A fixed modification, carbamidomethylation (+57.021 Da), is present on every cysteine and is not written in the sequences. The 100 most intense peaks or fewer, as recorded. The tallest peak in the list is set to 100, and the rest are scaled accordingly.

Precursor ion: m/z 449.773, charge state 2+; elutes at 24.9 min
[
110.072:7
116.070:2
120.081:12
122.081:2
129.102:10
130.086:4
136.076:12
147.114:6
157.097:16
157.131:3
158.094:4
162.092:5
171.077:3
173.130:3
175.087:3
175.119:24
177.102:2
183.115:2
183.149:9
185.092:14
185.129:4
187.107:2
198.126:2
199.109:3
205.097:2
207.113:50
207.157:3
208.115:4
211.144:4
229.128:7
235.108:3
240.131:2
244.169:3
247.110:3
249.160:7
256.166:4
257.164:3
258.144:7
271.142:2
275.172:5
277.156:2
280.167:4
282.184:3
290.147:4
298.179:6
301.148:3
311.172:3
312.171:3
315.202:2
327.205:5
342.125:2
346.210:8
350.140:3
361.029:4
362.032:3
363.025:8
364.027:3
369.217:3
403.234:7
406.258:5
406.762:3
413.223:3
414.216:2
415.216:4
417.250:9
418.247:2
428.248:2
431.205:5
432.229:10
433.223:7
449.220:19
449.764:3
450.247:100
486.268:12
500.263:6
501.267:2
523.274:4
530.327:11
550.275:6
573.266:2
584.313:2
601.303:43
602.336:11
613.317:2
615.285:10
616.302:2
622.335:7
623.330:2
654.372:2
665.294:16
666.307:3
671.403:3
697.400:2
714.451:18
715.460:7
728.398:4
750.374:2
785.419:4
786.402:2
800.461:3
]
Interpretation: SPLALAAQK (0.99)
Modified residues: none | Theoretical neutral mass: 897.5284 Da | Share of listed intensity explained: 20% | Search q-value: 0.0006 | Neutral mass: 897.531 Da | Order taken from the database: none
Ions assigned: 129.102 [y1-H2O], 130.086 [y1-NH3], 147.114 [y1], 157.097 [a2], 185.092 [b2], 257.164 [y2-H2O], 258.144 [y2-NH3], 275.172 [y2], 280.167 [b3-H2O], 298.179 [b3], 346.210 [y3], 369.217 [b4], 406.258 [y8²⁺], 406.762 [y8²⁺ isotope], 417.250 [y4], 530.327 [y5], 714.451 [y7], 715.460 [y7 isotope]

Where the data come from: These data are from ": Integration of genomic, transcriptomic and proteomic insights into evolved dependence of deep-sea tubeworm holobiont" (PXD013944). The sample: organism: Paraescarpia echinospica with endosymbiont; material: trophosome; setting: deep-sea cold seep. Digestion was done with trypsin. The instrument was LTQ Orbitrap.